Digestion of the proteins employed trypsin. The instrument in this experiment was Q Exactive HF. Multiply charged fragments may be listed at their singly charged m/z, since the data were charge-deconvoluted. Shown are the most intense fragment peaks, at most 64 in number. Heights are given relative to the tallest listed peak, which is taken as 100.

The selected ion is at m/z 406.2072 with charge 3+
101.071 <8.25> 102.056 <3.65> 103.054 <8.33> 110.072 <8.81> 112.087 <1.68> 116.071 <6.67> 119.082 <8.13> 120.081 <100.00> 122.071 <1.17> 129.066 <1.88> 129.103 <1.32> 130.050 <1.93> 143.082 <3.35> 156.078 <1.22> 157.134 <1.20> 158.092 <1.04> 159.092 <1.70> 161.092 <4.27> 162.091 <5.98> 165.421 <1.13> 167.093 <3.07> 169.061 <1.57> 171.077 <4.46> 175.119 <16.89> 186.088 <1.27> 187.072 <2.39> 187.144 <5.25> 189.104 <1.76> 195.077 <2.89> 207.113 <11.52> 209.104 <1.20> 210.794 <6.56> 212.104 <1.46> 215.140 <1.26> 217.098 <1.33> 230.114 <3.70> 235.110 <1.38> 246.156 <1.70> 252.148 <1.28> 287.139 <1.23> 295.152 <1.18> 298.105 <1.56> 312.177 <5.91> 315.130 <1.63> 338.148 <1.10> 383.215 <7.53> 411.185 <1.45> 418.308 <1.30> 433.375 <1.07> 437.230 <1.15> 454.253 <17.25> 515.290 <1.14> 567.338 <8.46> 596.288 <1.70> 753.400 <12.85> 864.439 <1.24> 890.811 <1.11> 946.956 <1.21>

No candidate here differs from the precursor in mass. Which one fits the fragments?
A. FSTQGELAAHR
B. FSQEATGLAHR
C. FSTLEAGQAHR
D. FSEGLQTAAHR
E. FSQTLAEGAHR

A, which is FSTQGELAAHR. The b and y ion matches total 7 for A, 4 for B, 4 for C, 5 for D and 5 for E.

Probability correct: 0.99
Labelled peaks: imm(Q) = 101.071, imm(E) = 102.056, imm(H) = 110.072, imm(R-NH3) = 112.087, imm(F) = 120.081, internal AA = 143.082, y1-NH3 = 158.092, internal GE-H2O = 169.061, y1 = 175.119, internal QG = 186.088, internal GE = 187.072, a2 = 207.113, internal AH = 209.104, internal TQ-H2O = 212.104, b2-H2O = 217.098, internal TQ = 230.114, b2 = 235.110, y2-NH3 = 295.152, y2 = 312.177, internal QGE = 315.130, y3 = 383.215, y4-NH3 = 437.230, y4 = 454.253, y5 = 567.338, y7 = 753.400, y8-NH3 = 864.439